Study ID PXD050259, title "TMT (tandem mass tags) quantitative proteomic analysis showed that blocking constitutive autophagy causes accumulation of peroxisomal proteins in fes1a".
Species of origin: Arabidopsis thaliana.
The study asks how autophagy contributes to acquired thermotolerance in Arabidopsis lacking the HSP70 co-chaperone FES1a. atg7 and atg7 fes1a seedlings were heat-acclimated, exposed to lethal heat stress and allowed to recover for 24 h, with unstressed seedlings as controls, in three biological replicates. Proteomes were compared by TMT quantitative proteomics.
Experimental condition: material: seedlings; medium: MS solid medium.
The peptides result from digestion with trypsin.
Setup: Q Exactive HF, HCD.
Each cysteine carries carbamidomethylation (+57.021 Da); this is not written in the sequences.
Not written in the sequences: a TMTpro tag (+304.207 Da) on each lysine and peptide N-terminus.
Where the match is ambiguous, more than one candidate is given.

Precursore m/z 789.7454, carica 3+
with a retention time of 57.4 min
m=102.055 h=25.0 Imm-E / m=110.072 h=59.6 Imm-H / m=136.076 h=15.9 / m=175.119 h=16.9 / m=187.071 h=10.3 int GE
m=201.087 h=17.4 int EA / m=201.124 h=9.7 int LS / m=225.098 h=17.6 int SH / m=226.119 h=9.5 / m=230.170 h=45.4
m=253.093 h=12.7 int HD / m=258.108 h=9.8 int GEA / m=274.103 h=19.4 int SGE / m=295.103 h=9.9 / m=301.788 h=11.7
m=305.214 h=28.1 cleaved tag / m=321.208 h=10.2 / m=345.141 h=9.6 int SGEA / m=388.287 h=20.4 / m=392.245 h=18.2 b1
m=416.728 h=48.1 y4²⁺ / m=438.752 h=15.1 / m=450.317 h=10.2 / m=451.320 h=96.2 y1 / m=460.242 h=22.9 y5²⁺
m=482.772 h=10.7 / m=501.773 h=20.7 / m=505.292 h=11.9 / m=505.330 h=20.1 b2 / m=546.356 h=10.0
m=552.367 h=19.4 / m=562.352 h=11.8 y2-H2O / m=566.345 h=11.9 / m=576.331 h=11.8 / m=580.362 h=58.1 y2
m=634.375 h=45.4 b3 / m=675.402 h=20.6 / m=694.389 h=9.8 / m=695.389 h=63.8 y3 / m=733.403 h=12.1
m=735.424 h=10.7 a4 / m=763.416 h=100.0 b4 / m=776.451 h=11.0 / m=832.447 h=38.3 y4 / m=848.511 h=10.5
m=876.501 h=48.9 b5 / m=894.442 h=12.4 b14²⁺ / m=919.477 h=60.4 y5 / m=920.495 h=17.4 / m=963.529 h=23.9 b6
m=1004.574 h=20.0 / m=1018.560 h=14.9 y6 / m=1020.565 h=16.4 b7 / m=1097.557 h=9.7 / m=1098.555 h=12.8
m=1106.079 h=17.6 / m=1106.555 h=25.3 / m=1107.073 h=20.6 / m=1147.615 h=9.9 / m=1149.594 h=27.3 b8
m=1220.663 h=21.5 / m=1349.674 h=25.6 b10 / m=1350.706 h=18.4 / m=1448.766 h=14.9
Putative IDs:
  SLEELSGEAEVSHDEK | 99%
PTMs: only the fixed ones
Calculated mass: 2366.2098 Da
Error: +1.9 ppm
Neutral mass: 2366.214 Da